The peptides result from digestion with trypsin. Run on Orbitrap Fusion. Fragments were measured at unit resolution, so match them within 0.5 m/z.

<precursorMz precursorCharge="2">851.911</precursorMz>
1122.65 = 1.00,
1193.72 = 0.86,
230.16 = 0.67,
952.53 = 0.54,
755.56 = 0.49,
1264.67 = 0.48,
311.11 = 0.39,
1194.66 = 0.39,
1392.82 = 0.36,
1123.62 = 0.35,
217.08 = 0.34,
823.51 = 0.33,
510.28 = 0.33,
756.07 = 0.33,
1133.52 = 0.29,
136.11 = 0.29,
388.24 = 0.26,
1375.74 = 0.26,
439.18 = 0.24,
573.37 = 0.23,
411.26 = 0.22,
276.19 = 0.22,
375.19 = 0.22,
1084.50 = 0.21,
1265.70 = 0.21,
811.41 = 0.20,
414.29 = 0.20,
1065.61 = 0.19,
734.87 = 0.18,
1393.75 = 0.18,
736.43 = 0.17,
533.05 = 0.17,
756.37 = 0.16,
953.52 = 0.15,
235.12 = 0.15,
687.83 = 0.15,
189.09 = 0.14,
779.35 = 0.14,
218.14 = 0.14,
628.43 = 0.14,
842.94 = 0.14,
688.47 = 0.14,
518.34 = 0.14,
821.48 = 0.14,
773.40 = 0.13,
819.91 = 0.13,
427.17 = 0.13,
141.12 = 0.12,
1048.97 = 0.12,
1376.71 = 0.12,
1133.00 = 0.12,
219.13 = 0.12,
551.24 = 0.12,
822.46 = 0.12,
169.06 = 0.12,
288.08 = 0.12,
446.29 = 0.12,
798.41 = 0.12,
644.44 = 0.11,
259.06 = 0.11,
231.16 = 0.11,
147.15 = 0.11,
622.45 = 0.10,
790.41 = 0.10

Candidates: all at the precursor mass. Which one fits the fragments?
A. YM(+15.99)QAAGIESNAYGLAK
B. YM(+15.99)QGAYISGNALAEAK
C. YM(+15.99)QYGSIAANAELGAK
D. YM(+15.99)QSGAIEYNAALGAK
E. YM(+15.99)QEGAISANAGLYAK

A

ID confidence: almost certain, 99%
Peak annotations:
- y1, 147.15
- y4, 388.24
- y5, 551.24
- y6, 622.45
- y7, 736.43
- y8, 823.51
- y9, 952.53
- y10, 1065.61
- y11, 1122.65
- y12, 1193.72
- y13, 1264.67
- y14, 1392.82
- b2, 311.11
- b3, 439.18
- b4, 510.28
- y14-NH3, 1375.74
- a3, 411.26
- prec-H2O^2, 842.94
- y9 iso1, 953.52
- y11 iso1, 1123.62
- y12 iso1, 1194.66
- y13 iso1, 1265.70
- y14-NH3 iso1, 1376.71
- y14 iso1, 1393.75